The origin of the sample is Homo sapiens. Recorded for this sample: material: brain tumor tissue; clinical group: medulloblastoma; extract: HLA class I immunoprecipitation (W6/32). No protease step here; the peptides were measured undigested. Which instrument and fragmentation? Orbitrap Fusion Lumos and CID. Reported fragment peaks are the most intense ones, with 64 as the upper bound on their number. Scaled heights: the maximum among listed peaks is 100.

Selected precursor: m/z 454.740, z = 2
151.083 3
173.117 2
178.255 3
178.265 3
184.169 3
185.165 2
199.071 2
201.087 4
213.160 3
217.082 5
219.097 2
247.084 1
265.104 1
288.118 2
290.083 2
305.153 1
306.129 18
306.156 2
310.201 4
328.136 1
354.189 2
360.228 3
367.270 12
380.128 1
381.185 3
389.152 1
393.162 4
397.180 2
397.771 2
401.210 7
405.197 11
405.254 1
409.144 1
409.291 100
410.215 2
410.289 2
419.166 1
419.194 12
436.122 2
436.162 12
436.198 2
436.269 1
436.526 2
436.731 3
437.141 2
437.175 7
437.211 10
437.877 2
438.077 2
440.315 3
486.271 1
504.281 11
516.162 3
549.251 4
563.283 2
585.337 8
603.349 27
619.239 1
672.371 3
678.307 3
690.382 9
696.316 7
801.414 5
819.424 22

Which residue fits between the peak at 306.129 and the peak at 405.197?
The step is 99.068; valine (V) has residue mass 99.068 and matches it.

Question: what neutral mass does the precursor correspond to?
The calculation (m/z − 1.00728) × 2 returns 907.465 Da.

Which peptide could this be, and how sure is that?
- LVFGSVSEA | near certain

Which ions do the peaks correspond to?
a2: 185.165
y2-H2O: 201.087
b2: 213.160
y2: 219.097
y3-H2O: 288.118
y3: 306.129
b3: 360.228
y4: 405.197
b5-H2O: 486.271
b5: 504.281
y6: 549.251
b6-H2O: 585.337
b6: 603.349
b7-H2O: 672.371
y7-H2O: 678.307
b7: 690.382
y7: 696.316
b8-H2O: 801.414
b8: 819.424

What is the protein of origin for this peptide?
PAT complex subunit CCDC47 (CCDC47, Q96A33), residues 12 to 20.